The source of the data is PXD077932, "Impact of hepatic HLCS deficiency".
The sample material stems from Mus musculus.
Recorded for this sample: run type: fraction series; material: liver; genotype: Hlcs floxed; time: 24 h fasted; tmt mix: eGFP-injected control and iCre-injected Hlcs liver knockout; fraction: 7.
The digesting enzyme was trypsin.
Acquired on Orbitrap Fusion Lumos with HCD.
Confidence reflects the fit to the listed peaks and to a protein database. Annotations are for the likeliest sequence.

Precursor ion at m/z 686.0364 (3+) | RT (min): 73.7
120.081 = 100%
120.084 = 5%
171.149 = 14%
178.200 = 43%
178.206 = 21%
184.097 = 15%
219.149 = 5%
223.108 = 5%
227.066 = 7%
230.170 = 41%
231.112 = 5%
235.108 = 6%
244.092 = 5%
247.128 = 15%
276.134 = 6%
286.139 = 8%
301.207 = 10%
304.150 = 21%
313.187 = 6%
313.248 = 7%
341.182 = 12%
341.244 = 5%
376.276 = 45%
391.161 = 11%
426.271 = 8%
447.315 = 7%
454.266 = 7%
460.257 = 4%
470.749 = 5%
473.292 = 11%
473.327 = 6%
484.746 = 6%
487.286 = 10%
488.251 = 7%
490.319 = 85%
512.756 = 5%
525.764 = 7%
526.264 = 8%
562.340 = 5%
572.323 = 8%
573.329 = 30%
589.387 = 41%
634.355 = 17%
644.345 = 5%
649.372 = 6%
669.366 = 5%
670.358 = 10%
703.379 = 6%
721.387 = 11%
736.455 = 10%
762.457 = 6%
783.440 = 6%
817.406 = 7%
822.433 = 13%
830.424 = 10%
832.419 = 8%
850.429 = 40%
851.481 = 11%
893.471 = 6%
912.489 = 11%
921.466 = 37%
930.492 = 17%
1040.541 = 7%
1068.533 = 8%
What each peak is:
mz,ion
376.276,y1
490.319,y2
589.387,y3
736.455,y4
851.481,y5
454.266,b5
930.492,b9
473.292,y2-17
670.358,b7-18
783.440,b8-18
912.489,b9-18
426.271,a5
341.182,int. PSGV
391.161,int. FQD
488.251,int. PSGVF
120.081,imm. F
230.170,tag ion
Top candidate: LPSGVFSLEFQDFVNK[+229.1629] (fairly high, 90%)
Mods: a TMT 6/10/11-plex tag on K16 | Formula: C94[13C]4H147N20[15N]O27 | Calculated monoisotopic mass: 2055.0880 Da | Mass error: -0.3 ppm | Matched intensity: 46% | Bond coverage: 7 of 15 | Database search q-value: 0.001 | Source protein: Dual specificity mitogen-activated protein kinase kinase 1 (Map2k1, P31938) | Position in protein: 325-340 | Taxon: Mus musculus | Observed mass: 2055.087 Da | Order taken from the database: L1-V5, F6-E9, F10-Q11